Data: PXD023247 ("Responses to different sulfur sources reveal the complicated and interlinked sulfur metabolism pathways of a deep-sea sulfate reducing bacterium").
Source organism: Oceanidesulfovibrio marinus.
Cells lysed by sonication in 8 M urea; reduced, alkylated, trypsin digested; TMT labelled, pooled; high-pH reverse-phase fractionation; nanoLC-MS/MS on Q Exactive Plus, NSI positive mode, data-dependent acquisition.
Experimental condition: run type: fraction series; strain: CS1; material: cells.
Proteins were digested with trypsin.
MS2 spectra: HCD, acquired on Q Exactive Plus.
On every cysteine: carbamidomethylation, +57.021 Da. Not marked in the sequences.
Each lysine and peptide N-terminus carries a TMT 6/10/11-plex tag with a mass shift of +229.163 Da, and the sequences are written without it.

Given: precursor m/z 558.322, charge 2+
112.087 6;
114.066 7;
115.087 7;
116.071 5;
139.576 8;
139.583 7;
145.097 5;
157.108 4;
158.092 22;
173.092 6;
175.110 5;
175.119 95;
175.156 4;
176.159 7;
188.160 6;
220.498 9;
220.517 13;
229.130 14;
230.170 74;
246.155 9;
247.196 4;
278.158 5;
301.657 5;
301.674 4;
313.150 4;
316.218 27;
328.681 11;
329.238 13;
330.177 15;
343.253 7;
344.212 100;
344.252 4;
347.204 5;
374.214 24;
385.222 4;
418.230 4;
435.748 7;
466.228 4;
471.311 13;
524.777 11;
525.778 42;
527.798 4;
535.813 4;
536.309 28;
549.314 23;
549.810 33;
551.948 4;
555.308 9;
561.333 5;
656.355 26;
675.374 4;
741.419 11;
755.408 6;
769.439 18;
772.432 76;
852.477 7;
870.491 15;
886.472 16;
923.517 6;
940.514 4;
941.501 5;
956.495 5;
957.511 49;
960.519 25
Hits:
#1 NPNTITAR	0.99
Modified residues: only the fixed ones
Molecular formula: C44[13C]4H83N14[15N]O15
Theoretical neutral mass: 1114.6298 Da
Share of listed intensity explained: 61%
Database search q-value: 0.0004
Protein: ATP-dependent helicase (DQK91_13335, A0A6P1ZEV6)
Location: 736-743
Taxon: Oceanidesulfovibrio marinus
Residues whose order the peaks leave open: none
Peak annotations: 175.12 y1 +R | 246.16 y2 +A | 347.20 y3 +T | 561.33 y5 +TI | 675.37 y6 +N | 772.43 y7 +P | 344.21 b1 +N | 555.31 b3 +PN | 656.36 b4 +T | 769.44 b5 +I | 870.49 b6 +T | 157.11 y1-18 | 158.09 y1-17 | 229.13 y2-17 | 330.18 y3-17 | 755.41 y7-17 | 852.48 b6-18 | 923.52 b7-18 | 316.22 a1 | 549.31 precursor-18^2 | 549.81 precursor-17^2 | 145.10 TA-28 internal | 173.09 TA internal | 313.15 PNT internal | 112.09 R-17 immonium | 230.17 intact tag